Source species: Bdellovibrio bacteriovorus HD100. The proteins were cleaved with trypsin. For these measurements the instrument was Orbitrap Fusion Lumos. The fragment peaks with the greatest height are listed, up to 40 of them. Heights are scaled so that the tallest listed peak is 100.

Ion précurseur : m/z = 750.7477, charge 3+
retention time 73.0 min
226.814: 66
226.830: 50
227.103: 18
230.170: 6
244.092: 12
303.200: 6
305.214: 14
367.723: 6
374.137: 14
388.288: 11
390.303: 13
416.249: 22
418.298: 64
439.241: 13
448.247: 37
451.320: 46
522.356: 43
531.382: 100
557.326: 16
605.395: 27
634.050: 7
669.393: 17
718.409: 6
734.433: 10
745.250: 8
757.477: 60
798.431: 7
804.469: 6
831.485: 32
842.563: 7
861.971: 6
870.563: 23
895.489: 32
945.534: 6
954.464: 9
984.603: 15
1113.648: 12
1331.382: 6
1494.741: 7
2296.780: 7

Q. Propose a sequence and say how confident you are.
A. {"(tmtpro)-ILPELNEQNPEM(ox)AK(tmtpro)": "99%"}

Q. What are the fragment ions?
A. 227.103 [PE internal], 244.092 [NE internal], 305.214 [whole tag], 374.137 [PEM(ox) internal], 390.303 [a1+], 416.249 [y5-CH4SO++], 418.298 [b1+], 439.241 [y5-H2O++], 448.247 [y5++], 451.320 [y1+], 522.356 [y2+], 531.382 [b2+], 605.395 [y3-CH4SO+], 669.393 [y3+], 734.433 [y4-CH4SO+], 757.477 [b4+], 798.431 [y4+], 831.485 [y5-CH4SO+], 842.563 [a5+], 870.563 [b5+], 895.489 [y5+], 945.534 [y6-CH4SO+], 984.603 [b6+], 1113.648 [b7+]

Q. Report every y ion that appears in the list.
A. y1, y2, y3, y4 and y5.

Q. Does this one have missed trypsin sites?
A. None were missed.